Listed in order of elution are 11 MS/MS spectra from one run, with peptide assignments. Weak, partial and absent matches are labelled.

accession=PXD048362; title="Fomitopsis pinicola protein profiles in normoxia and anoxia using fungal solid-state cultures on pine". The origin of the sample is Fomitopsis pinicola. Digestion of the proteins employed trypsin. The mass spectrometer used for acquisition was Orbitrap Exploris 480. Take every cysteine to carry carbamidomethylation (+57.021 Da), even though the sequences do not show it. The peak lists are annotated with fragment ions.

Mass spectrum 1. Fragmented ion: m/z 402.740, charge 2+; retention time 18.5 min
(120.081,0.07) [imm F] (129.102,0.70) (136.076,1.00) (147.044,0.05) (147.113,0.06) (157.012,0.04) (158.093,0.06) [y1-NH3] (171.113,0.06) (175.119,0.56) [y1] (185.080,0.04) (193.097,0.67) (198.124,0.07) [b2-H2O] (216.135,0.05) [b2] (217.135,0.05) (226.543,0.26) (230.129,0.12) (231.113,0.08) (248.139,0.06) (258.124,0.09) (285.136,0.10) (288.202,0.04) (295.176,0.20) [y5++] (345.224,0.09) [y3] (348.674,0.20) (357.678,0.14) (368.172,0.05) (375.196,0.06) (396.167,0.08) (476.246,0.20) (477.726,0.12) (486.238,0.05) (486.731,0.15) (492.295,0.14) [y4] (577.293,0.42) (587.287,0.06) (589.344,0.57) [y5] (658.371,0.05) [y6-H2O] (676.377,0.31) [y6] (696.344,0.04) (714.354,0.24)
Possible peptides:
1) KSPFAVR	highly likely, 90%

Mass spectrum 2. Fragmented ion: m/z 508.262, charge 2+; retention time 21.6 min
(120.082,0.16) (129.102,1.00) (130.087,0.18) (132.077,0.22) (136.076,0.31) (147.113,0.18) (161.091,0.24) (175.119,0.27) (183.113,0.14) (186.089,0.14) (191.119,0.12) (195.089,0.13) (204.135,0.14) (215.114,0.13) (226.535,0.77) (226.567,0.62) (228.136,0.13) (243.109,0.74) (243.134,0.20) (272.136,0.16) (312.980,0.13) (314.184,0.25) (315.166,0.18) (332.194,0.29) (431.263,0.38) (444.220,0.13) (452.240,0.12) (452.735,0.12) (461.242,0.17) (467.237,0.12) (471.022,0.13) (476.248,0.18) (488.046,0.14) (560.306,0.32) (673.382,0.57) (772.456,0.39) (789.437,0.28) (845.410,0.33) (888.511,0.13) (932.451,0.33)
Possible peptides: unknown
Some peaks fit a peptide that may have been co-isolated: GGQVLEVQGK/2 at m/z 507.78, with y1 147.113, y2 204.135, b3 243.109, y3 332.194, y4 431.263, y5 560.306, y7 772.456

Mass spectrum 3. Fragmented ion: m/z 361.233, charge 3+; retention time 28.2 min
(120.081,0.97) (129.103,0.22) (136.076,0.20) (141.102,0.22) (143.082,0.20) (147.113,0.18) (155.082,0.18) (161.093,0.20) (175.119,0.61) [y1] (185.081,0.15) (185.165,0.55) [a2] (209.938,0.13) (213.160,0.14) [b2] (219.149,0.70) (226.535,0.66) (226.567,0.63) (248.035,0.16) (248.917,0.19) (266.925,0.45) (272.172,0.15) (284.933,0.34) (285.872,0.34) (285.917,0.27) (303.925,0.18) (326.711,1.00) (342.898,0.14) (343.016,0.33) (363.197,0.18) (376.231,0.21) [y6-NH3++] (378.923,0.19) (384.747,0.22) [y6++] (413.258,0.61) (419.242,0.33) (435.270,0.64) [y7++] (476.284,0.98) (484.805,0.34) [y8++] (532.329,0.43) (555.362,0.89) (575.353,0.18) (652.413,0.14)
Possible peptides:
1) LVTPVRLQR	more likely than not, 80%

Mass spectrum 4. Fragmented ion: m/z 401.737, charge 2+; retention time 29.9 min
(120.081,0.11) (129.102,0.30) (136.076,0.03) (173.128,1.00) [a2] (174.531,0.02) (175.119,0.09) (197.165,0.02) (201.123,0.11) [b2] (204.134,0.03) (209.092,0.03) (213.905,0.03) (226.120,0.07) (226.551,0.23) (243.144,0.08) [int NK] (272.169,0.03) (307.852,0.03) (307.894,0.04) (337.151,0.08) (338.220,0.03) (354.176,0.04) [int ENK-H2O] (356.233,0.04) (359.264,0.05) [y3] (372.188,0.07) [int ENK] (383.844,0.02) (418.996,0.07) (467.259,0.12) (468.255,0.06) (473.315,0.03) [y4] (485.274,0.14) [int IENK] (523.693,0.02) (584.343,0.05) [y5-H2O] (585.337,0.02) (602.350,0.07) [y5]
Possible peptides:
1) SIENKLV	less likely, 20%
2) SLENKLV	less likely, 20%
I/L variants: identical fragment masses.

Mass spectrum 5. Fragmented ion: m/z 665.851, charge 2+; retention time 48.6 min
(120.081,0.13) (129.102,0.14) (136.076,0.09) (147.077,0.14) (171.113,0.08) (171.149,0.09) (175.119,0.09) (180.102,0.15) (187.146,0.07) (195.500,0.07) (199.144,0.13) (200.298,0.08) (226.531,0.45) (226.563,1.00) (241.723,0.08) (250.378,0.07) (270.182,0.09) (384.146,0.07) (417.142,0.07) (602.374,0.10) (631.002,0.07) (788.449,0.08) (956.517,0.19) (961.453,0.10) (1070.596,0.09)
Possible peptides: unidentified

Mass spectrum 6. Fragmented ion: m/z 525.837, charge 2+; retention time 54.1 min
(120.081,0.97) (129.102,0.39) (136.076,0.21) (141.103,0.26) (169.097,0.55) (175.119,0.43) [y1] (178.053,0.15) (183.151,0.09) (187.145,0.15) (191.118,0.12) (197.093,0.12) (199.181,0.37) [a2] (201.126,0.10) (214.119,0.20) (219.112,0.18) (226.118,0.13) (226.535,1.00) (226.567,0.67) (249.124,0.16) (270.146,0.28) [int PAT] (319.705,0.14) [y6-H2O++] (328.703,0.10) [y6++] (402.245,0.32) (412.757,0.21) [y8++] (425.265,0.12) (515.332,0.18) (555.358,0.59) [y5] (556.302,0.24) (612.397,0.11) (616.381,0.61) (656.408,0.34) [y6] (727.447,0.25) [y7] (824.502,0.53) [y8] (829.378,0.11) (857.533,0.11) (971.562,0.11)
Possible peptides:
1) LLPATPLVAR	highly likely, 90%
Further peaks fit a co-eluting peptide: VNFDKNQITLGGLR/3 at m/z 525.63, with b2 214.119, y4 402.245, y5 515.332, y6 616.381, y9 971.562

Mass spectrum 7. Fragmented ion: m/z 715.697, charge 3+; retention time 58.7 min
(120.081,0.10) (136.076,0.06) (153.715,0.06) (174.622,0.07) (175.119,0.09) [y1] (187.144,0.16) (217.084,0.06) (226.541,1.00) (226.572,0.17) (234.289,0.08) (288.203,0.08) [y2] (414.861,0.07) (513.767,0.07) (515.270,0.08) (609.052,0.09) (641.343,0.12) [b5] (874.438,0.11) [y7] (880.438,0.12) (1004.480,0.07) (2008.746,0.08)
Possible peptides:
1) RLENQIQM(+15.99)LENQTQDLR	highly likely, 90%

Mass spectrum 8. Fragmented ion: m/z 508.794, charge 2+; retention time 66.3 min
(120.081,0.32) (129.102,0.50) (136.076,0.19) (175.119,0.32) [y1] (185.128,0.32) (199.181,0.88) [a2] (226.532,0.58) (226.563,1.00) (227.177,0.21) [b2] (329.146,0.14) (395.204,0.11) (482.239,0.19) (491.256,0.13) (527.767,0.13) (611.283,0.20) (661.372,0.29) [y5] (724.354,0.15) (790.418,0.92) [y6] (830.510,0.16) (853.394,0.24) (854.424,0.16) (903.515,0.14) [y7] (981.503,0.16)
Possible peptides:
1) LIEMLIER	more likely than not, 80%
Further peaks fit a co-eluting peptide: VNDVIKEIESYGR/3 at m/z 507.94, with b3 329.146, y3 395.204, y4 482.239, y5 611.283, y8 981.503

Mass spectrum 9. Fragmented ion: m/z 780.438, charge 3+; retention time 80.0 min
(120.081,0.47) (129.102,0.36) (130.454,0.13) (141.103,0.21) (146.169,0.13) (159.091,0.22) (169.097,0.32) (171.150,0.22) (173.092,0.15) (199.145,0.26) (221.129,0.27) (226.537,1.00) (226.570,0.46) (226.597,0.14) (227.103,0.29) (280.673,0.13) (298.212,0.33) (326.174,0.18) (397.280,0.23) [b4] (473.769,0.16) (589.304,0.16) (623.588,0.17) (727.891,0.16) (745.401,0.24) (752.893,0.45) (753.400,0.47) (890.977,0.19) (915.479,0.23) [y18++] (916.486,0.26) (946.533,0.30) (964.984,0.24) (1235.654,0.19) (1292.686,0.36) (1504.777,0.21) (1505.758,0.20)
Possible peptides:
1) LLVALKAGSLPEEGESLVMGAVR	less likely, 35%

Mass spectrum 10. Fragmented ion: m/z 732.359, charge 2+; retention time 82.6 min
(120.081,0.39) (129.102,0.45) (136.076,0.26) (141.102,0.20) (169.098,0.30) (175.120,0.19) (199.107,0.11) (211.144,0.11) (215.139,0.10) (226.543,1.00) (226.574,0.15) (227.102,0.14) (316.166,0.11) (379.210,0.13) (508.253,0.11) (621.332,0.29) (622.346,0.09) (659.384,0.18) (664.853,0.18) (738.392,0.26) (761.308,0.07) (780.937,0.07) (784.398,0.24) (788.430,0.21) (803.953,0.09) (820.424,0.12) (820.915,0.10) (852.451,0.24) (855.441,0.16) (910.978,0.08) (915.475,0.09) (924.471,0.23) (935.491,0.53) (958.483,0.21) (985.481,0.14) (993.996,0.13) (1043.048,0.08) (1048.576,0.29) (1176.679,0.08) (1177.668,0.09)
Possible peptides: no peptide assigned
Some peaks fit a peptide that may have been co-isolated: IPAFEGSDGFKLFETQAIAR/3 at m/z 733.05, with y1 175.120, b2 211.144, y6 659.384, y7 788.430, y8 935.491, y9 1048.576, y10 1176.679

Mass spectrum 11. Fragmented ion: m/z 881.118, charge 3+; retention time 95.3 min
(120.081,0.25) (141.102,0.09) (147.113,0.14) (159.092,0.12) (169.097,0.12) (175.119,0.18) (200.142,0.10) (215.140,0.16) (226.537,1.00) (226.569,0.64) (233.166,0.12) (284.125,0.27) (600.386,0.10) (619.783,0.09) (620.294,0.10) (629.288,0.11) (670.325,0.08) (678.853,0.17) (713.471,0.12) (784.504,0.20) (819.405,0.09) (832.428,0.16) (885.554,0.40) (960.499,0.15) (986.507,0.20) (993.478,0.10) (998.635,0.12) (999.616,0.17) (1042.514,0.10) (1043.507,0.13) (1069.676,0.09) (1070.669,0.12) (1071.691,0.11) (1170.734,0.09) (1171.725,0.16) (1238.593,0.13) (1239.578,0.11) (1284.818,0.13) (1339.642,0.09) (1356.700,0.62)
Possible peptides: no confident match
Some peaks fit a peptide that may have been co-isolated: FLQGQQSHDNTVLTAITALNVVIR/3 at m/z 880.15, with y1 175.119, y5 600.386, y6 713.471, y7 784.504, y8 885.554, y9 998.635, y10 1069.676